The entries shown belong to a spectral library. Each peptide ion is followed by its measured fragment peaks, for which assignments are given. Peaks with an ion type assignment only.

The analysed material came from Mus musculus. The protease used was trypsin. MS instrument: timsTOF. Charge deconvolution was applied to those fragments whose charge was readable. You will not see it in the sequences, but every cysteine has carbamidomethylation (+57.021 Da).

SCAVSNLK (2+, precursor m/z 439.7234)
(72.082,30.6) "Imm-V"
(84.081,100.0) "Imm-K-NH3"
(86.097,73.7) "Imm-L/I"
(87.056,8.6) "Imm-N"
(129.103,56.4) "y1-H2O"
(130.087,19.4) "y1-NH3"
(147.113,37.5) "y1"
(220.076,8.3) "a2"
(248.070,16.0) "b2"
(260.197,7.7) "y2"
(319.109,6.3) "b3"
(461.269,14.6) "y4"
(560.338,11.7) "y5"
(631.381,30.4) "y6"
ID confidence: confident